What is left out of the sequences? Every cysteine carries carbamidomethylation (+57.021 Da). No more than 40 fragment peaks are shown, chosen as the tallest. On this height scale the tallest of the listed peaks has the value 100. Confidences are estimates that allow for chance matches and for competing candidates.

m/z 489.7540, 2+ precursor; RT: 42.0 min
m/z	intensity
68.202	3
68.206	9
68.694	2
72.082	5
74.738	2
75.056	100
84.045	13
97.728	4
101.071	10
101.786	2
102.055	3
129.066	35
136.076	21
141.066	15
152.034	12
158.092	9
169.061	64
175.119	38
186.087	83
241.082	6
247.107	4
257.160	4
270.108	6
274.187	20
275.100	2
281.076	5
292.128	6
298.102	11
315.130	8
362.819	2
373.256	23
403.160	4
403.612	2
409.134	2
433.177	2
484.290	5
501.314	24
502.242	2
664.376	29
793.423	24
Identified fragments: y1+ +R 175.119 | y2+ +V 274.187 | y3+ +V 373.256 | y4+ +Q 501.314 | y5+ +Y 664.376 | y6+ +E 793.423 | b2+ +GQ 186.087 | b3+ +E 315.130 | y2-NH3+ 257.160 | y4-NH3+ 484.290 | b2-NH3+ 169.061 | b3-NH3+ 298.102 | a2+ 158.092 | internal YQ 292.128 | immonium V 72.082 | immonium E-H2O 84.045 | immonium Q 101.071 | immonium E 102.055 | immonium Y 136.076
Interpretation: GQEYQVVR
Assignment confidence: 0.99
Next best: none in contention
Mods: none | Calculated mass: 977.4930 Da | Error: +0.4 ppm | Bond coverage: 6 of 7 | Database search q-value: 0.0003 | Precursor neutral mass: 977.493 Da

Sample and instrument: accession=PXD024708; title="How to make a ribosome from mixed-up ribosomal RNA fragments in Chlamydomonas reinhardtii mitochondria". Organism of origin: Chlamydomonas reinhardtii. For digestion, trypsin was used. The experiment used Q Exactive as its mass spectrometer.